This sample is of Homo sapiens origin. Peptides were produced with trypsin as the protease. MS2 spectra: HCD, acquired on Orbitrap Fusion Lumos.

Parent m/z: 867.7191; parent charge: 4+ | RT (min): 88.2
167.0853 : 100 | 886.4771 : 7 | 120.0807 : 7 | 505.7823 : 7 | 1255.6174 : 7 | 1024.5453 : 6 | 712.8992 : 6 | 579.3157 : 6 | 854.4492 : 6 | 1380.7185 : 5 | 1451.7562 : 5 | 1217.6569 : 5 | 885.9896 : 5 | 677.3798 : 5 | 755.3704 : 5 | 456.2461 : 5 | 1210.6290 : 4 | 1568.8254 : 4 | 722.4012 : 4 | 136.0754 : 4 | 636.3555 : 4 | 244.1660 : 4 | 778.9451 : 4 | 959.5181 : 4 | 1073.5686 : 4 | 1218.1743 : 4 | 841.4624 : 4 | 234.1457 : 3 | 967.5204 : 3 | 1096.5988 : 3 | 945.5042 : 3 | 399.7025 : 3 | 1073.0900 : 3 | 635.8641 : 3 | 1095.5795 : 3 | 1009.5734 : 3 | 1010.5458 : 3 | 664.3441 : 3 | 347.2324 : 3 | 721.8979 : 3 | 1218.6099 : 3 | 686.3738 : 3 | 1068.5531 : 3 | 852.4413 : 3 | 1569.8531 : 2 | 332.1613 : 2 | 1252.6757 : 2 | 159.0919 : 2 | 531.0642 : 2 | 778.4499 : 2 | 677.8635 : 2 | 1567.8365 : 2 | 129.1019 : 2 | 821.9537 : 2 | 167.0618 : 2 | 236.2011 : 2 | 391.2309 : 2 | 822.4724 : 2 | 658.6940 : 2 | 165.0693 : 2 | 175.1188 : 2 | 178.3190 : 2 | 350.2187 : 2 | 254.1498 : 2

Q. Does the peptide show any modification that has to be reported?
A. No modifications to list.

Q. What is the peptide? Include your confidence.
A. RFAHGTAGLVFLTALSGAFVAGLDAGLVYNSFPK
Conf.: very high

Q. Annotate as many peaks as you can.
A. {"y2": 244.1660, "y3": 391.2309, "y6": 755.3704, "y7": 854.4492, "y8": 967.5204, "y9": 1024.5453, "y10": 1095.5795, "y11": 1210.6290, "y13": 1380.7185, "y14": 1451.7562, "b8++": 399.7025, "b9++": 456.2461, "b10": 1010.5458, "b10++": 505.7823, "b11++": 579.3157, "b12++": 635.8641, "b13++": 686.3738, "b14++": 721.8979, "b15++": 778.4499, "b16++": 821.9537, "b18++": 885.9896, "b19++": 959.5181, "b22++": 1073.0900, "y1-H2O": 129.1019, "b12-H2O": 1252.6757, "b13-H2O++": 677.3798, "b13-NH3++": 677.8635, "b14-H2O++": 712.8992, "b17-H2O++": 841.4624, "int. SFP": 332.1613, "immonium F": 120.0807, "immonium Y": 136.0754, "b14++ M+1": 722.4012, "b15++ M+1": 778.9451}

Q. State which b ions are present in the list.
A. b8, b9, b10, b11, b12, b13, b14, b15, b16, b18, b19 and b22.